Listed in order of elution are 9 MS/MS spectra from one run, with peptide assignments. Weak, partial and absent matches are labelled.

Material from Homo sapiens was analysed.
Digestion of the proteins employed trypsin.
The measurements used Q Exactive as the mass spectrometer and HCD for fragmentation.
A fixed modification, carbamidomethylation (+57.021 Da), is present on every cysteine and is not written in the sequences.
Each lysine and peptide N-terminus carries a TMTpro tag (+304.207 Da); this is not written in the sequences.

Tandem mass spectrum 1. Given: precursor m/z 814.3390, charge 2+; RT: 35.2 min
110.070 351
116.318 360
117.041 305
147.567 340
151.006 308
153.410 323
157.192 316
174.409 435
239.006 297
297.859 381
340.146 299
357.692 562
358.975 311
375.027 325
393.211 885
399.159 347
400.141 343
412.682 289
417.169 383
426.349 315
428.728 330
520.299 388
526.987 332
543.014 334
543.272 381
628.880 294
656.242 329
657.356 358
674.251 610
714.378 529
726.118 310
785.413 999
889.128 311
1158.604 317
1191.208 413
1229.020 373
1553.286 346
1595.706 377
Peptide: QSHGAAPCSGGS[Phospho]Q (0.75); or QSHGAAPCS[Phospho]GGSQ (0.25)
Too few site-determining ions to place the modification firmly.
Precursor neutral mass: 1626.663 Da
Matched peaks (top candidate): Imm-H at 110.07; y5-H3PO4 at 417.17; b6 2+ at 428.73; b2 at 520.30; b3 at 657.36; y7-H3PO4 at 674.25; b4 at 714.38; b5 at 785.41

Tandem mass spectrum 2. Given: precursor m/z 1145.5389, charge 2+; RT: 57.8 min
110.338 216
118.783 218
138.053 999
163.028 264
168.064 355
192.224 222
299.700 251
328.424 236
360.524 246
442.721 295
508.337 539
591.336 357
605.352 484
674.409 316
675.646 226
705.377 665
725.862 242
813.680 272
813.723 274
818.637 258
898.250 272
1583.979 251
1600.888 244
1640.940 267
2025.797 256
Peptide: GTQNPSQDQGNSPS[Phospho]GK (0.75); or GTQNPSQDQGNS[Phospho]PSGK (0.10)
Too few site-determining ions to place the modification firmly.
Precursor neutral mass: 2289.063 Da
Matched peaks (top candidate): y2 at 508.34; b3 at 591.34; y4-H3PO4 at 674.41; b4 at 705.38

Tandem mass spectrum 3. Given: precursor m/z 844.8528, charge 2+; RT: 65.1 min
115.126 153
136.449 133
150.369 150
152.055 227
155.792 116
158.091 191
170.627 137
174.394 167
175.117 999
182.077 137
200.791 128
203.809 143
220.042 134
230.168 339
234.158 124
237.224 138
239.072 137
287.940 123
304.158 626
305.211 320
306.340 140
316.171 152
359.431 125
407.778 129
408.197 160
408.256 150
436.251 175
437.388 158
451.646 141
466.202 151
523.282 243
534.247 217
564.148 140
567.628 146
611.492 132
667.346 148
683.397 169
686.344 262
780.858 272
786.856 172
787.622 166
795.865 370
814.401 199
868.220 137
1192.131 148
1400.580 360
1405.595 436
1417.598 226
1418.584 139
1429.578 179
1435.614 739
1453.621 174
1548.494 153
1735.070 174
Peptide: MSYQSSS[Phospho]TEER (0.40); or MSYQSS[Phospho]STEER (0.30); or MSYQS[Phospho]SSTEER (0.25)
Too few site-determining ions to place the modification firmly.
Protein: Semenogelin-2 (SEMG2, Q02383); Organism: Homo sapiens; Precursor neutral mass: 1687.691 Da
Matched peaks (top candidate): y1-NH3 at 158.09; y1 at 175.12; y2 at 304.16; cleaved tag at 305.21; a1 at 408.26; b1 at 436.25; b2 at 523.28; y4 at 534.25; b3 at 686.34; precursor-H3PO4 2+ at 795.87; b4 at 814.40

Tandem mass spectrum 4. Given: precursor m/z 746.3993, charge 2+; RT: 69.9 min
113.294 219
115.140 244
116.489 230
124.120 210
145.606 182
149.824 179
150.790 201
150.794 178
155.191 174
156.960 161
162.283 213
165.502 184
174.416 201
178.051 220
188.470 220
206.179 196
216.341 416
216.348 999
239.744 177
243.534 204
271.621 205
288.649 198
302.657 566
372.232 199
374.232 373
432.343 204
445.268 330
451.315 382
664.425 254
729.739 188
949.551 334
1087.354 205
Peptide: S[Phospho]APSTGGVK (0.90)
PTMs: phosphorylation on S1; Monoisotopic mass: 1490.7991 Da; Error: -10.1 ppm; Protein: Histone H3.3 (H3-3A, P84243); Organism: Homo sapiens; Precursor neutral mass: 1490.784 Da
Matched peaks: y5-H2O 2+ at 374.23; b2-H3PO4 at 445.27; y1 at 451.32; y4 at 664.43; y7 at 949.55

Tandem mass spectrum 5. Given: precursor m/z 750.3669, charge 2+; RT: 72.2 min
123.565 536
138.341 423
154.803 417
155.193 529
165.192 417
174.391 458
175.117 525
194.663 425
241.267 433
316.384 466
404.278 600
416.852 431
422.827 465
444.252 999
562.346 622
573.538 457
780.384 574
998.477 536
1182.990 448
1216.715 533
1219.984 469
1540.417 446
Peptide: VGTPPSDVS[Phospho]TR (0.45); or VGTPPSDVST[Phospho]R (0.40); or VGTPPS[Phospho]DVSTR (0.05)
Too few site-determining ions to place the modification firmly.
Protein: Protein FAM170A (FAM170A, A1A519); Organism: Homo sapiens; Precursor neutral mass: 1498.719 Da
Matched peaks (top candidate): y1 at 175.12; b1 at 404.28; y4-H3PO4 at 444.25; b3 at 562.35; y10-H3PO4 at 998.48

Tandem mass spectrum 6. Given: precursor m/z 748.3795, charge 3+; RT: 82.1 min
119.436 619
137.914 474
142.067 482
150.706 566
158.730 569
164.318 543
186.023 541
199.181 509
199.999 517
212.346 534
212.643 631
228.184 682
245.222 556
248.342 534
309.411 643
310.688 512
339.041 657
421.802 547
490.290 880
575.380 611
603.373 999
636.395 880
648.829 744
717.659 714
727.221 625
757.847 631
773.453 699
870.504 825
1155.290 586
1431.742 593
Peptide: GQLPS[Phospho]GSSQFPHGQK (0.40); or GQLPSGS[Phospho]SQFPHGQK (0.30); or GQLPSGSS[Phospho]QFPHGQK (0.20)
Too few site-determining ions to place the modification firmly.
Protein: Semenogelin-2 (SEMG2, Q02383); Organism: Homo sapiens; Precursor neutral mass: 2242.117 Da
Matched peaks (top candidate): b2 at 490.29; a3 at 575.38; b3 at 603.37; y3 at 636.40; y4 at 773.45; y5 at 870.50

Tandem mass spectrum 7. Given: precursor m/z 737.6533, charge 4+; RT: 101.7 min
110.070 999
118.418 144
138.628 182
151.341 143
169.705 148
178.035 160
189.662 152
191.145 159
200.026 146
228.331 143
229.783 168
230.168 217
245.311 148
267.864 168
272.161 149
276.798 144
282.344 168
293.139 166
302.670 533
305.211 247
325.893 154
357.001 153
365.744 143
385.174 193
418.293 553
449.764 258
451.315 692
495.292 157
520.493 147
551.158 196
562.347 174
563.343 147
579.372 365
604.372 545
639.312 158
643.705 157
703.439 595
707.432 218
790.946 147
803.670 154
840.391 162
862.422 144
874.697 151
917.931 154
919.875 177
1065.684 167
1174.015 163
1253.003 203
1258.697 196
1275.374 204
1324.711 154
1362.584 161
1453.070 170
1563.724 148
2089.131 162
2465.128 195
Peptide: LWVHGLSKEQTSVS[Phospho]GAQK (0.35); or LWVHGLS[Phospho]KEQTSVSGAQK (0.20); or LWVHGLSKEQTS[Phospho]VSGAQK (0.20); or LWVHGLSKEQT[Phospho]SVSGAQK (0.15)
Too few site-determining ions to place the modification firmly.
Protein: Semenogelin-1 (SEMG1, P04279); Organism: Homo sapiens; Precursor neutral mass: 2946.584 Da
Matched peaks (top candidate): Imm-H at 110.07; cleaved tag at 305.21; b1 at 418.29; y1 at 451.32; y2-NH3 at 562.35; y2 at 579.37; b2 at 604.37; b3 at 703.44; y4 at 707.43

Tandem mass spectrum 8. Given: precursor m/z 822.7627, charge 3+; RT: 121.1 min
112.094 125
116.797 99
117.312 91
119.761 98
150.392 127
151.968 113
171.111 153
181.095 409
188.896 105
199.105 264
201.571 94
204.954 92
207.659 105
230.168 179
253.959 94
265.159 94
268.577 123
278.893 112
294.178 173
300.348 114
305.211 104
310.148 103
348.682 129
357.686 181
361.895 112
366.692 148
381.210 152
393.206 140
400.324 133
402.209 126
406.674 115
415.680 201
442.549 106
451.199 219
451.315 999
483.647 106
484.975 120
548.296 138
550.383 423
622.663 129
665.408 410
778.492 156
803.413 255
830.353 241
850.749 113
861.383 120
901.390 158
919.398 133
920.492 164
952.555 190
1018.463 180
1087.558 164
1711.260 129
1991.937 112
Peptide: SSS[Phospho]TTAVANPTLSSLDVK (0.40); or SS[Phospho]STTAVANPTLSSLDVK (0.30); or S[Phospho]SSTTAVANPTLSSLDVK (0.10); or SSST[Phospho]TAVANPTLSSLDVK (0.10)
Too few site-determining ions to place the modification firmly.
Protein: EF-hand calcium-binding domain-containing protein 6 (EFCAB6, Q5THR3); Organism: Homo sapiens; Precursor neutral mass: 2465.266 Da
Matched peaks (top candidate): cleaved tag at 305.21; y1 at 451.32; b3-H3PO4 at 548.30; y2 at 550.38; y3 at 665.41; y4 at 778.49; b5-H2O at 830.35; b6-H2O at 901.39; b6 at 919.40; b7-H3PO4 at 920.49; y6 at 952.56; b7 at 1018.46

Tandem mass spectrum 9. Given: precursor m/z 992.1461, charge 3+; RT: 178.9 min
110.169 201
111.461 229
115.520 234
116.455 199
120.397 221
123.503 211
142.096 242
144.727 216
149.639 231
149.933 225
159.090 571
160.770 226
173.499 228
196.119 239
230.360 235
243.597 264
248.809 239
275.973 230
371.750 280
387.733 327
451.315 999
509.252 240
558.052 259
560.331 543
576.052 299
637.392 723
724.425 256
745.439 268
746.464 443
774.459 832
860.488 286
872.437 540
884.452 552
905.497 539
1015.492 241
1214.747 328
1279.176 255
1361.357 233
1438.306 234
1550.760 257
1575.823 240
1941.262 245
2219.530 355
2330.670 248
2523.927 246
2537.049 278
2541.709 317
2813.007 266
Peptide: SVS[Phospho]TLMVSALQSGWQMCSWK (0.65); or S[Phospho]VSTLMVSALQSGWQMCSWK (0.20); or SVST[Phospho]LMVSALQSGWQMCSWK (0.10)
Too few site-determining ions to place the modification firmly.
Protein: Sperm acrosome developmental regulator (SPACDR, Q8IZ16); Organism: Homo sapiens; Precursor neutral mass: 2973.416 Da
Matched peaks (top candidate): Imm-W at 159.09; y1 at 451.32; b3-H3PO4 at 560.33; y2 at 637.39; y3 at 724.43; b5-H3PO4 at 774.46; b5 at 872.44; y4 at 884.45; b6-H3PO4 at 905.50; y5 at 1015.49